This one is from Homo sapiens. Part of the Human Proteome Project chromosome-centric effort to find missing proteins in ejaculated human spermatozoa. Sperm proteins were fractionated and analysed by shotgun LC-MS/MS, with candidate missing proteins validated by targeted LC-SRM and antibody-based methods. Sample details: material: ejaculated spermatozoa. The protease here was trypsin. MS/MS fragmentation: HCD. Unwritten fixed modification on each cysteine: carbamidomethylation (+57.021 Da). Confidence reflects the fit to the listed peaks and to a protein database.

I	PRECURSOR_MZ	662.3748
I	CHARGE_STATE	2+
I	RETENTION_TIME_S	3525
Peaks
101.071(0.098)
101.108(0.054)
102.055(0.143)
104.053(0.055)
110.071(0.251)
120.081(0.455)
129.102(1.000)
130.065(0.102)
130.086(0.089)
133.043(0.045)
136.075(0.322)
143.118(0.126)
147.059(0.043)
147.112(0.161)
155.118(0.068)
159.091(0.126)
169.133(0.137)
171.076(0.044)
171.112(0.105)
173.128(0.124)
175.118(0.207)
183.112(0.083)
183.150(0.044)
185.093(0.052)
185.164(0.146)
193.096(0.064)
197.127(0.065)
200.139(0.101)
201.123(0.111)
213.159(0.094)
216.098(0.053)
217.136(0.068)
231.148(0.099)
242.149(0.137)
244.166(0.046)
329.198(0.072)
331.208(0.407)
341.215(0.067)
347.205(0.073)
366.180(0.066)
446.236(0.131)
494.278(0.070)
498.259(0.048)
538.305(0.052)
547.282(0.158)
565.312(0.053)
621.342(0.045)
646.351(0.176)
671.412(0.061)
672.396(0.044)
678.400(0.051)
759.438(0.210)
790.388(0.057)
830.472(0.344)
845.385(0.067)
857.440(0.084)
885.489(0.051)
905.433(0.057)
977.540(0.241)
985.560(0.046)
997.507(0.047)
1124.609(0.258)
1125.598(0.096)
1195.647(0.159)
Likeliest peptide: KAFFALVTN(deam)GVR, 99%
Modifications: deamidation on N9 | Mass error: +0.3 ppm | Matched intensity: 47% | Backbone bonds with an ion: 10 of 11 | From protein: 5'-AMP-activated protein kinase subunit gamma-1 (PRKAG1, P54619)
Matched peaks:
| m/z | ion |
|---|---|
| 101.108 | a1 |
| 120.081 | immonium F |
| 173.128 | internal-VT-CO |
| 175.118 | y1 |
| 183.112 | b2-NH3 |
| 185.164 | internal-LV-CO |
| 200.139 | b2 |
| 201.123 | internal-VT |
| 213.159 | internal-LV |
| 329.198 | b3-H2O |
| 331.208 | y3 |
| 347.205 | b3 |
| 366.180 | internal-AFF |
| 446.236 | y4 |
| 494.278 | b4 |
| 547.282 | y5 |
| 565.312 | b5 |
| 646.351 | y6 |
| 678.400 | b6 |
| 759.438 | y7 |
| 830.472 | y8 |
| 977.540 | y9 |
| 1124.609 | y10 |
| 1195.647 | y11 |